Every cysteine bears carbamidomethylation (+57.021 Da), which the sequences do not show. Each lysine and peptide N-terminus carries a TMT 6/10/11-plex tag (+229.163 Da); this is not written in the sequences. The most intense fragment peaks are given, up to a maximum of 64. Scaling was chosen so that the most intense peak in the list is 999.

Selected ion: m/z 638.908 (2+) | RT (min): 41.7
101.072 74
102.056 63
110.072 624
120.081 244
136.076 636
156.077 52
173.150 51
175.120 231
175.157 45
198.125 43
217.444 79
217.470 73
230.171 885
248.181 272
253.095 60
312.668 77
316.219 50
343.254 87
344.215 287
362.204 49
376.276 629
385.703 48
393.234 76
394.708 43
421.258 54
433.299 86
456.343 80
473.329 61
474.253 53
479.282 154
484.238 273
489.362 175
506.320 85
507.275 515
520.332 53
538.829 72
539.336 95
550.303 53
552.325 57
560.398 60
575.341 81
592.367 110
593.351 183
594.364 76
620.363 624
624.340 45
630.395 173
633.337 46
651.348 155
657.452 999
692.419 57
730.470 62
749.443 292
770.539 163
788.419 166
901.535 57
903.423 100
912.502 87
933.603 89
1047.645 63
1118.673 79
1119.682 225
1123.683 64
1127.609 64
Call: NYLPALK (confidence 99%)
Molecular formula: C55[13C]8H103N11[15N]2O14; Explained intensity: 52%; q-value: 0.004; Order taken from the database: none
Interpreted peaks: y4 (657.452); cleaved tag (230.171); immonium Y (136.076); y1 (376.276); b3 (620.363); b2 (507.275); b1 (344.215); y2 (489.362); prec-17^2+ (630.395); y5 (770.539); a2 (479.282); a3 (592.367); y6 (933.603); y3 (560.398); b6 (901.535); a1 (316.219)

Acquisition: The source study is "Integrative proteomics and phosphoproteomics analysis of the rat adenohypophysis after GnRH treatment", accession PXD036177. Sampled organism(s): Rattus norvegicus. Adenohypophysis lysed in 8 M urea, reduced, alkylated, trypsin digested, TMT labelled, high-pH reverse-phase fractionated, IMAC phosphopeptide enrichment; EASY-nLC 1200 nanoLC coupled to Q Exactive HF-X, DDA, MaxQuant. The sample: material: adenohypophysis; multiplexed conditions: negative control and GnRH (gonadorelin) treated. Protein digestion was performed with trypsin. The spectra were recorded with HCD fragmentation.